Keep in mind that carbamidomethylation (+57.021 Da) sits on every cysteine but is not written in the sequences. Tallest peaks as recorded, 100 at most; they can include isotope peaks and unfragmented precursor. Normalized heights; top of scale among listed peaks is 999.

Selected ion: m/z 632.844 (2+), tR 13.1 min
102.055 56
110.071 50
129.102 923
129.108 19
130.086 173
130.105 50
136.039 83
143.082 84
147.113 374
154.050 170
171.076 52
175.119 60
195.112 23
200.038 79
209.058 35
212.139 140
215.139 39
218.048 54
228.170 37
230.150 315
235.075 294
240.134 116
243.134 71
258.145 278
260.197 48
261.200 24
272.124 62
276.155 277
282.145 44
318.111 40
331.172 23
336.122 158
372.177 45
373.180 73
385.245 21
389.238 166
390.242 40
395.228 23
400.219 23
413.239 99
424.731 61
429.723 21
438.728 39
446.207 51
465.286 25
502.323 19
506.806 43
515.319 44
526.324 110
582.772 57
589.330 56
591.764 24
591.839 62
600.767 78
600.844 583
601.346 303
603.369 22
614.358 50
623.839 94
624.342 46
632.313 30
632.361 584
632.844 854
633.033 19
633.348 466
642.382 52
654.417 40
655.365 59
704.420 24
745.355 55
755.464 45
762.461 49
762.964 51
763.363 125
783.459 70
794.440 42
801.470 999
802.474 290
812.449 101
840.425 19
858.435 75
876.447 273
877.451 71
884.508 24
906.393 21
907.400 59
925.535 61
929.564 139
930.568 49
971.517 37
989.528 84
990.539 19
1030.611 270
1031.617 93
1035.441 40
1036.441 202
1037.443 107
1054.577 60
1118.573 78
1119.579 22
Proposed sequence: SM(+15.99)TKPTTIIEK
How sure: 99%
Also possible: none
Modified residues: oxidation on M2 | Molecular formula: C54H97N13O19S | Theoretical neutral mass: 1263.6744 Da | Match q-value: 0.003 | Source protein: Fatty acid-binding protein, heart (FABP3, P05413) | Residues: 35-45 | Species: Homo sapiens | Residues the ladder does not order: none
Ions assigned:
102.055  E immonium
129.102  y(1)-H2O
130.086  y(1)-NH3
130.105  y(1)-H2O M+1
147.113  y(1)
171.076  b(2)-CH4SO
212.139  int TK-H2O
215.139  int TI
230.150  int TK
235.075  b(2)
243.134  int IE
258.145  y(2)-H2O
272.124  b(3)-CH4SO
276.155  y(2)
318.111  b(3)-H2O
336.122  b(3)
373.180  b(7)-H2O 2+
389.238  y(3)
390.242  y(3) M+1
400.219  b(4)-CH4SO
413.239  int PTTI
429.723  b(8)-H2O 2+
438.728  b(8) 2+
446.207  b(4)-H2O
465.286  y(8) 2+
502.323  y(4)
506.806  y(9)-H2O 2+
526.324  int PTTII
589.330  y(10) 2+
600.844  prec-CH4SO 2+
601.346  prec-CH4SO 2+ M+1
603.369  y(5)
623.839  prec-H2O 2+
624.342  prec-H2O 2+ M+1
632.844  prec 2+
633.348  prec 2+ M+1
655.365  int PTTIIE
704.420  y(6)
745.355  b(7)-H2O
763.363  b(7)
783.459  y(7)-H2O
801.470  y(7)
802.474  y(7) M+1
812.449  b(8)-CH4SO
858.435  b(8)-H2O
876.447  b(8)
877.451  b(8) M+1
925.535  b(9)-CH4SO
929.564  y(8)
930.568  y(8) M+1
971.517  b(9)-H2O
989.528  b(9)
990.539  b(9) M+1
1030.611  y(9)
1031.617  y(9) M+1
1054.577  b(10)-CH4SO
1118.573  b(10)
1119.579  b(10) M+1

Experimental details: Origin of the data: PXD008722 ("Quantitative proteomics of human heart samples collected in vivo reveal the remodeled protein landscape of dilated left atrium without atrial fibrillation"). The sample derives from Homo sapiens. Recorded for this sample: material: right atrium biopsy; clinical group: mitral valve regurgitation; fraction: 7. Enzymatic digestion was performed using trypsin. For these measurements the instrument was Q Exactive and fragmentation was done by HCD.